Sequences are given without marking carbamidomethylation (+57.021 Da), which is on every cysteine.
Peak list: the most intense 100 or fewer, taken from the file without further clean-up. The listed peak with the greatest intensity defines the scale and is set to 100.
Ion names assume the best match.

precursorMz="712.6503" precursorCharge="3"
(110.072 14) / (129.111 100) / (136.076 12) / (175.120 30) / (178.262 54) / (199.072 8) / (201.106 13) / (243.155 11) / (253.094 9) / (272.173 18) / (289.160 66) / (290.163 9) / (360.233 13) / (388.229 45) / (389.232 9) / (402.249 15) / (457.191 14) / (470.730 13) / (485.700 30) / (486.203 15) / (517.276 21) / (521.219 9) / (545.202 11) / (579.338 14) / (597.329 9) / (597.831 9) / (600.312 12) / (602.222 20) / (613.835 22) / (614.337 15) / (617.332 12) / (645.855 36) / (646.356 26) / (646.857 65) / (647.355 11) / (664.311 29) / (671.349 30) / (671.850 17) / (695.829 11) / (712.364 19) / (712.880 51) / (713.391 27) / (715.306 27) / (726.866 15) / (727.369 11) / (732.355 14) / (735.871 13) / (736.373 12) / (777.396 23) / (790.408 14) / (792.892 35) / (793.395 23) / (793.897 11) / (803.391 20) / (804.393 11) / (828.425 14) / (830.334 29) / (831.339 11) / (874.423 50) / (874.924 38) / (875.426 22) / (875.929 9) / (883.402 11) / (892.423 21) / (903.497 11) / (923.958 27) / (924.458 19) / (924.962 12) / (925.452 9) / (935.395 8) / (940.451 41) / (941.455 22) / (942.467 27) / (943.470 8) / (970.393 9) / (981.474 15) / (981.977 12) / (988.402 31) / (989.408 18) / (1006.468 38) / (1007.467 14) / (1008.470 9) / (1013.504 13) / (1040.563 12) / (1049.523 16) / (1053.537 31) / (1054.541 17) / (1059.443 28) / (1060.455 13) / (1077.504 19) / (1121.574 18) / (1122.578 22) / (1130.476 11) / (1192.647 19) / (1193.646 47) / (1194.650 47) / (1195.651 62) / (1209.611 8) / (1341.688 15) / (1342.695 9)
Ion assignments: {"175.120": "y1", "402.249": "y3", "517.276": "y4", "664.311": "y5", "777.396": "y6", "892.423": "y7", "1006.468": "y8", "1077.504": "y9", "253.094": "b2", "545.202": "b4", "602.222": "b5", "715.306": "b6", "830.334": "b7", "988.402": "b9", "1059.443": "b10", "1130.476": "b11", "600.312": "y5-CH4SO", "828.425": "y7-CH4SO", "942.467": "y8-CH4SO", "1013.504": "y9-CH4SO", "457.191": "b8-H2O^2", "970.393": "b9-H2O", "485.700": "b9-H2O^2", "521.219": "b10-H2O^2", "110.072": "imm(H)", "136.076": "imm(Y)", "486.203": "b9-H2O^2 iso1", "831.339": "b7 iso1", "943.470": "y8-CH4SO iso1", "989.408": "b9 iso1", "1007.467": "y8 iso1", "1008.470": "y8 iso2", "1060.455": "b10 iso1"}
Candidates, best first:
- HDYEGLDTGAANDLM[Oxidation]DNLR	99%
Chemical formula: C87H134N26O35S | Precursor mass error: +3.0 ppm | Bonds covered: 14 of 18 | Protein's organism: Rhizobium etli | Order not shown by the fragments: H1-D2, Y3-E4, T8-G9, N17-L18

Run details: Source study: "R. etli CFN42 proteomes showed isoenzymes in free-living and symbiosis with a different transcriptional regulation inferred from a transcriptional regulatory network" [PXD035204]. The sample originates from Rhizobium etli CFN 42. Sample details: strain: CFN42; material: bacteroids from root nodules; setting: symbiosis with Phaseolus vulgaris; time: 18 days post-inoculation. The protease used was trypsin. The instrument was LTQ, and the fragmentation method was HCD.